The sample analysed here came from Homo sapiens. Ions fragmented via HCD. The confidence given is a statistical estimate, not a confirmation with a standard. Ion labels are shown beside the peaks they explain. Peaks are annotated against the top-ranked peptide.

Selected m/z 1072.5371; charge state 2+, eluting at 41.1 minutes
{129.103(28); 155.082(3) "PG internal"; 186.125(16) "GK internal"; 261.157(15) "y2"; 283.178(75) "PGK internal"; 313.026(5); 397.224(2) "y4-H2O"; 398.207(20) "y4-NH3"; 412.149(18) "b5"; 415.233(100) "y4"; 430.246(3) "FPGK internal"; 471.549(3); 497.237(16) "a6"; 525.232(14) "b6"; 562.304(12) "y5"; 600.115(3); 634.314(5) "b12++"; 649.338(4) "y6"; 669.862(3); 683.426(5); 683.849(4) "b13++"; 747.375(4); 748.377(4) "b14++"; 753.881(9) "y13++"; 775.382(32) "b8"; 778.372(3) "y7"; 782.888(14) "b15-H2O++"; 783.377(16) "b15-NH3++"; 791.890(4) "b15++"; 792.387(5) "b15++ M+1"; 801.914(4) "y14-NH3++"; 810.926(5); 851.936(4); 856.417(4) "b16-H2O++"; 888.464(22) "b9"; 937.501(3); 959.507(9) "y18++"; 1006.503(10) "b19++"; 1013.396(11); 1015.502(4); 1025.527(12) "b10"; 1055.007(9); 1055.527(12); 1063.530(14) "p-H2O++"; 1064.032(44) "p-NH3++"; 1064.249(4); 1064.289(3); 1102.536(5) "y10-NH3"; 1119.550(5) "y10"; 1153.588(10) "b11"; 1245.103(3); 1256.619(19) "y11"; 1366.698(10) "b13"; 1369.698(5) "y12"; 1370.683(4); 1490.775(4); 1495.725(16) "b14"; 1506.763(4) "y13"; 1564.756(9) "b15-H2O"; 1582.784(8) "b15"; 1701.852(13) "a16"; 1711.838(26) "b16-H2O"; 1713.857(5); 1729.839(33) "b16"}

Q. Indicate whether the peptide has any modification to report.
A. The answer is yes: cyclisation to pyroglutamate on the N-terminus.

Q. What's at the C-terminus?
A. N (asparagine).

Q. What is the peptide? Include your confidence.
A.
1. [Gln->pyro-Glu]-QDAGGILHIHQNVESFPGKN (0.99)

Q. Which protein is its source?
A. tRNA wybutosine-synthesizing protein 2 homolog (TRMT12, Q53H54), residues 327 to 346.

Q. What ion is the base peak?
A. What appears at m/z 415.233 is y4, namely the last 4 residues (PGKN), charge 1+.

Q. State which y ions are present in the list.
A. y2, y4, y5, y6, y7, y10, y11, y12, y13 and y18.